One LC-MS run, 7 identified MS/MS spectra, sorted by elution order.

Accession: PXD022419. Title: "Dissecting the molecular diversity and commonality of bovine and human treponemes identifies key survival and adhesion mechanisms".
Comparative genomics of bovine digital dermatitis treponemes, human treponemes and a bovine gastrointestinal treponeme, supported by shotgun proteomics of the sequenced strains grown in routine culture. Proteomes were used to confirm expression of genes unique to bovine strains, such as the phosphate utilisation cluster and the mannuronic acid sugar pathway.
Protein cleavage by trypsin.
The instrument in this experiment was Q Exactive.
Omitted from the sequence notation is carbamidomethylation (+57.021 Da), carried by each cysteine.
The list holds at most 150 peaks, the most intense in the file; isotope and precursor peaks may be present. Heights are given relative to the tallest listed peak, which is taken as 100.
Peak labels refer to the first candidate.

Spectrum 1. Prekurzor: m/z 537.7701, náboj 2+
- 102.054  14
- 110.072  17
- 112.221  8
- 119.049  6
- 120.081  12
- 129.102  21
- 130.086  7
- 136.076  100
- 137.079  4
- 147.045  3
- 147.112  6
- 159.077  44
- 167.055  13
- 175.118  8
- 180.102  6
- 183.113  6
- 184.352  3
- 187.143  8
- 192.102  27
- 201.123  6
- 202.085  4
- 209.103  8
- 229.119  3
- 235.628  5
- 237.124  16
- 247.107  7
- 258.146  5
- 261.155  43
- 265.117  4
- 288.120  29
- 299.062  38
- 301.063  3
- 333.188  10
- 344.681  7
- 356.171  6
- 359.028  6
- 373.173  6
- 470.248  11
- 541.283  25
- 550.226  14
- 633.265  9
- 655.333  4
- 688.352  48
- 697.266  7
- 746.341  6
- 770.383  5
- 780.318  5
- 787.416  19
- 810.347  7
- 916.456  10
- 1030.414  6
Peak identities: immonium E (102.054) | immonium H (110.072) | immonium F (120.081) | b2 (159.077) | y1 (175.118) | b3 (288.120) | y3 (333.188) | y6++ (344.681) | int. FAH (356.171) | y4 (470.248) | y5 (541.283) | y6 (688.352) | y7-NH3 (770.383) | y7 (787.416) | y8 (916.456)
Putative peptide: SAEVFAHASR
Confidence: near certain
Also possible: nothing close
Chemical formula: C46H71N15O15 | Backbone bonds with an ion: 7 of 9

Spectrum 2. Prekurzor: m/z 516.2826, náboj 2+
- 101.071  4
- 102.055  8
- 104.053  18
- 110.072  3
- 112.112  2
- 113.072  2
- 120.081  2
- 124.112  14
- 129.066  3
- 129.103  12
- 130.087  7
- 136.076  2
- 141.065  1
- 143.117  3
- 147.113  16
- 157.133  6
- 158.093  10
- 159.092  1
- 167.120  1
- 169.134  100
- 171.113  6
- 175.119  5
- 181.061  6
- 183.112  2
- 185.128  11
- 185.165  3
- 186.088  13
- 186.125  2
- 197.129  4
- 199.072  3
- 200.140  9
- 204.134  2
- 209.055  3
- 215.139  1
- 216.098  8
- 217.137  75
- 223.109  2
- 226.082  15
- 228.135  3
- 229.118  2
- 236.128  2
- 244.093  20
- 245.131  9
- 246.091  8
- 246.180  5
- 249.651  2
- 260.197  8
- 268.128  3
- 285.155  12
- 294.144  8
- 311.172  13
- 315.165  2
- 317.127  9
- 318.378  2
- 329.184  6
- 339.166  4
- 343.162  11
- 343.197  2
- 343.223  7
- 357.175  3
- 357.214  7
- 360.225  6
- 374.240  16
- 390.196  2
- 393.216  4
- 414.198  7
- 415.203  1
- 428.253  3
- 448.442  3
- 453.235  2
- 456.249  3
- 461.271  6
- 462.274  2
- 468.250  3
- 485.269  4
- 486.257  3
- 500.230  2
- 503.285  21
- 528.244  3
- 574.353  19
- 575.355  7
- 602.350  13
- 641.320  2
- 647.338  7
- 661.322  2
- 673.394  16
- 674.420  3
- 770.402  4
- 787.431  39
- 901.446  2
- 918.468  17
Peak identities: immonium E (102.055) | immonium M (104.053) | y1-H2O (129.103) | y1-NH3 (130.087) | y1 (147.113) | a2 (217.137) | b2 (245.131) | y2 (260.197) | int. NAV (285.155) | int. MNA (317.127) | int. VEN (343.162) | y3-NH3 (357.214) | y3 (374.240) | int. NAVE (414.198) | int. NAVE M+1 (415.203) | y4-H2O (485.269) | y4-NH3 (486.257) | y4 (503.285) | y5 (602.350) | y6 (673.394) | y7-NH3 (770.402) | y7 (787.431) | y8-NH3 (901.446) | y8 (918.468)
Putative peptide: IMNAVENLK
Confidence: near certain
Also possible: nothing close
Chemical formula: C44H78N12O14S | Backbone bonds with an ion: 8 of 8
Apparently also in the isolation window: ENLVLTNVK (2+, m/z 515.30): b2 (244.093) | y2 (246.180) | b3 (357.175) | y3 (360.225) | y4 (461.271) | y5 (574.353)

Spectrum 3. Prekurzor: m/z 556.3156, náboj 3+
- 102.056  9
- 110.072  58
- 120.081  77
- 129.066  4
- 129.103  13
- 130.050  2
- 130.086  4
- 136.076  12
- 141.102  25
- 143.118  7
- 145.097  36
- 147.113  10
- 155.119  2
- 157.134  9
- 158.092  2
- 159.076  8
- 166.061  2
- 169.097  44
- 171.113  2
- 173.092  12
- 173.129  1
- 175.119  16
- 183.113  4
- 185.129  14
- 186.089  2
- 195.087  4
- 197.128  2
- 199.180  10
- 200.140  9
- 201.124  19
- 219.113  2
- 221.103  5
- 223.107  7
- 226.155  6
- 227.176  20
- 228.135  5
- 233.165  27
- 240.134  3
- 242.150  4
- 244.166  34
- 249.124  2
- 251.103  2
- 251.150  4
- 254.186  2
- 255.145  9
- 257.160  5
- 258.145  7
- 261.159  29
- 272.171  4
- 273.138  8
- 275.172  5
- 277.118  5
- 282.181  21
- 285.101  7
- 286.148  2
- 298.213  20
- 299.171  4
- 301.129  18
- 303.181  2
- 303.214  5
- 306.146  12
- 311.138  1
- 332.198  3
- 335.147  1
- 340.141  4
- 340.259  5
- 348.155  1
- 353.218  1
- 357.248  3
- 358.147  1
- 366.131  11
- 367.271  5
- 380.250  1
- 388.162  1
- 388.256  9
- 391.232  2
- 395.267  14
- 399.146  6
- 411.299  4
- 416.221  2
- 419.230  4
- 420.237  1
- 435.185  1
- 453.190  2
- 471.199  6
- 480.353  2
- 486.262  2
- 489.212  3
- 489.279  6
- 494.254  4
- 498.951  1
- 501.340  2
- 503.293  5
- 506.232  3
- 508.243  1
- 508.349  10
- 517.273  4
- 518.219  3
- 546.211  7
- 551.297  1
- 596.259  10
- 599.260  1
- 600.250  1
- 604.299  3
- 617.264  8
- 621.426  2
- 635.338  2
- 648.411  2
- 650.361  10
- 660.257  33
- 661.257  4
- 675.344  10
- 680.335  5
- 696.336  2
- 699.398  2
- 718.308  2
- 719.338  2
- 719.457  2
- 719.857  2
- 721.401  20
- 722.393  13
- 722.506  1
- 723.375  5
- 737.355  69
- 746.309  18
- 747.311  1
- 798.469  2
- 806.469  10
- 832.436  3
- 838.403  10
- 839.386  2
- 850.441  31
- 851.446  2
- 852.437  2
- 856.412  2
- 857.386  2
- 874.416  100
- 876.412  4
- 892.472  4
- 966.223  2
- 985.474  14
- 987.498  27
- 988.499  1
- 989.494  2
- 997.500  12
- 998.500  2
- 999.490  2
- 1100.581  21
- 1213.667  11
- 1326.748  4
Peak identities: immonium H (110.072) | immonium Y (136.076) | a2 (145.097) | y1-NH3 (158.092) | b2 (173.092) | y1 (175.119) | int. APA (240.134) | a3 (242.150) | y2-NH3 (255.145) | y2 (272.171) | int. PAI (282.181) | int. AIL (298.213) | int. ILL (340.259) | int. APAI (353.218) | int. PAIL (395.267) | int. AILL (411.299) | y4 (416.221) | y9++ (494.254) | y14+++ (498.951) | int. PAILL (508.349) | y5 (517.273) | y6 (680.335) | y13++ (699.398) | y7-H2O (719.338) | y7 (737.355) | y8-H2O (856.412) | y8-NH3 (857.386) | y8 (874.416) | y9 (987.498) | y9 M+1 (988.499) | y10 (1100.581) | y11 (1213.667) | y12 (1326.748)
Putative peptide: TAPAILLIHGYTGSPR
Confidence: near certain
Also possible: nothing close
Chemical formula: C76H123N21O21 | Backbone bonds with an ion: 13 of 15
Apparently also in the isolation window: HYSTQEISAFILQK (3+, m/z 555.63): y1 (147.113) | y2 (275.172) | b2 (301.129) | b3 (388.162) | y3 (388.256) | b4 (489.212) | y4 (501.340) | b5 (617.264) | y5 (648.411) | b6 (746.309)

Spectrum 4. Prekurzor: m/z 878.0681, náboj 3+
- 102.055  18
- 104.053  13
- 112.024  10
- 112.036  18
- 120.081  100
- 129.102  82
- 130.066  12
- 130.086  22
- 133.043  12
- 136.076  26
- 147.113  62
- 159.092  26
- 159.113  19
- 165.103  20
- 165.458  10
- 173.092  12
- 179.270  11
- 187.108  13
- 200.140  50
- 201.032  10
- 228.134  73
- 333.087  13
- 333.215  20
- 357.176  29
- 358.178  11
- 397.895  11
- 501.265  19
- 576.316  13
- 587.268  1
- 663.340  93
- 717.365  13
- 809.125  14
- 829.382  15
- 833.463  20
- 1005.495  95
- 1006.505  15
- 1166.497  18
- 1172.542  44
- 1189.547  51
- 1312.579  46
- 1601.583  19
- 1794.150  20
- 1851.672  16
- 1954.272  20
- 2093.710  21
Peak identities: immonium E (102.055) | immonium M (104.053) | immonium F (120.081) | y1-H2O (129.102) | y1-NH3 (130.086) | immonium C(cam) (133.043) | y1 (147.113) | immonium W (159.092) | int. SV-CO (159.113) | int. SV (187.108) | int. CGD (333.087) | y3 (333.215) | b5 (501.265) | y5 (576.316) | y6 (663.340) | y8 (833.463) | y10 (1005.495) | y10 M+1 (1006.505) | y21++ (1166.497) | b11-NH3 (1172.542) | b11 (1189.547) | y12 (1312.579)
Putative peptide: KDGSILM(ox)ENNAMFCGDGISGWSVK
Confidence: very likely
Also possible: nothing close
Chemical formula: C111H174N30O38S3 | Backbone bonds with an ion: 10 of 23

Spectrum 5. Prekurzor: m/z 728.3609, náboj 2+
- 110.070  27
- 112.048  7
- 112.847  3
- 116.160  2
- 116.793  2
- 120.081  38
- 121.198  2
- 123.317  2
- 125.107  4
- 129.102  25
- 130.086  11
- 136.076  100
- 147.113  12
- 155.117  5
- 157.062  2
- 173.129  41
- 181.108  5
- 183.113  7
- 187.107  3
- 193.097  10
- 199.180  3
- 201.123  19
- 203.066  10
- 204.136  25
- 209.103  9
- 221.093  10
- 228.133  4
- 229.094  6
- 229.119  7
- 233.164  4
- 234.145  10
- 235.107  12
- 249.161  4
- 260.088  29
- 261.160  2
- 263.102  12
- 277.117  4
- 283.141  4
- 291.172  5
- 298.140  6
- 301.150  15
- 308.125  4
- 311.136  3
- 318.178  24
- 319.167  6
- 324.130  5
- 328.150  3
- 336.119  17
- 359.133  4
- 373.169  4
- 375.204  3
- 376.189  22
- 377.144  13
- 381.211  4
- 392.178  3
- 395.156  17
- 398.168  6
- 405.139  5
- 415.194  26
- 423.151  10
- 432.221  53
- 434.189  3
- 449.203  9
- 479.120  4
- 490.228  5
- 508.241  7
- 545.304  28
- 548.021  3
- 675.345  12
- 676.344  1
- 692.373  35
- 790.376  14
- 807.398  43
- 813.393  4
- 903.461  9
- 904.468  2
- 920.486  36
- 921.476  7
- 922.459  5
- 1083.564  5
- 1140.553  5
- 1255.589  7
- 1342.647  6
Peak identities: immonium F (120.081) | y1-H2O (129.102) | y1-NH3 (130.086) | immonium Y (136.076) | y1 (147.113) | a2 (173.129) | b2-H2O (183.113) | y2-NH3 (187.107) | int. GY-CO (193.097) | b2 (201.123) | int. SD (203.066) | y2 (204.136) | int. GY (221.093) | int. LN (228.133) | int. NN (229.094) | int. LD (229.119) | int. FL-CO (233.164) | int. DF-CO (235.107) | int. SDG (260.088) | int. FL (261.160) | int. DF (263.102) | b3-H2O (298.140) | y3-NH3 (301.150) | y3 (318.178) | int. DGY (336.119) | b4 (373.169) | int. FLN (375.204) | int. LDF (376.189) | y4-NH3 (415.194) | int. SDGY (423.151) | y4 (432.221) | int. DGYL (449.203) | int. DFLN (490.228) | y5 (545.304) | y6-NH3 (675.345) | y6-NH3 M+1 (676.344) | y6 (692.373) | y7-NH3 (790.376) | y7 (807.398) | y8-NH3 (903.461) | y8-NH3 M+1 (904.468) | y8 (920.486) | y9 (1083.564) | y10 (1140.553) | y11 (1255.589) | y12 (1342.647)
Putative peptide: LSDGYLDFLNNGK
Confidence: near certain
Also possible: nothing close
Chemical formula: C65H98N16O22 | Backbone bonds with an ion: 12 of 12

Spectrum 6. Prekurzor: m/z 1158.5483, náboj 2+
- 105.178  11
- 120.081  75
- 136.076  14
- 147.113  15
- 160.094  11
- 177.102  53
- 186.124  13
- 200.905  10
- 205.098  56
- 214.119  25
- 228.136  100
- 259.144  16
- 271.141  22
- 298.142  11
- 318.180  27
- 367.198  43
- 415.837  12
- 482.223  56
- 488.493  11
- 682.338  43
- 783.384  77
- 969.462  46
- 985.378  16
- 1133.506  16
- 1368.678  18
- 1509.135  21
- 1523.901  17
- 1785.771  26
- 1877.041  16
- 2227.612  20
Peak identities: immonium F (120.081) | immonium Y (136.076) | y1 (147.113) | a2 (177.102) | int. NV-CO (186.124) | b2 (205.098) | int. NV (214.119) | b3 (318.180) | y3 (367.198) | y4 (482.223) | y6 (682.338) | y7 (783.384) | y8 (969.462) | y16 (1785.771)
Putative peptide: GFINVTSSGGYTYWTSIDGYK
Confidence: very likely
Also possible: nothing close
Chemical formula: C107H150N24O34 | Backbone bonds with an ion: 9 of 20

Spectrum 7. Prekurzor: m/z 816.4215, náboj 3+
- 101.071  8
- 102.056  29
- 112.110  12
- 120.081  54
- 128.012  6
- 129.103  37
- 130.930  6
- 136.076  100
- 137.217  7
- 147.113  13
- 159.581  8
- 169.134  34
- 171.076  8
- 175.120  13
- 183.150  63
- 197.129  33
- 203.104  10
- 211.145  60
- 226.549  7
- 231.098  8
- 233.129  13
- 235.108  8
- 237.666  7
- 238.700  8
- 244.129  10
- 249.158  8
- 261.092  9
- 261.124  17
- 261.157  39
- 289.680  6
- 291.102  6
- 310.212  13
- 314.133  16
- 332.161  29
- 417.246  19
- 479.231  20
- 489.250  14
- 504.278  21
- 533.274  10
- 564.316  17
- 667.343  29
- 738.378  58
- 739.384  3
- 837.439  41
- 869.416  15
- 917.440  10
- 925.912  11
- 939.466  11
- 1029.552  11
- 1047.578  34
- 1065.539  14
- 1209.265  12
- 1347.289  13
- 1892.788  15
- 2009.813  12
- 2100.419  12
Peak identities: immonium E (102.056) | immonium F (120.081) | y1-H2O (129.103) | immonium Y (136.076) | y1 (147.113) | int. PL-CO (183.150) | int. TE-CO (203.104) | int. PL (211.145) | int. TE (231.098) | int. PY-CO (233.129) | int. YA (235.108) | y2-NH3 (244.129) | int. PY (261.124) | y2 (261.157) | int. PLV (310.212) | int. PYA (332.161) | y4 (417.246) | b4 (479.231) | y5 (504.278) | y6 (667.343) | y7 (738.378) | y7 M+1 (739.384) | y8 (837.439) | b8 (869.416) | y10 (1047.578) | b10-H2O (1065.539)
Putative peptide: FPYAIGYGLTETSPLVAYSGVNK
Confidence: very likely
Also possible: nothing close
Chemical formula: C115H171N25O34 | Backbone bonds with an ion: 10 of 22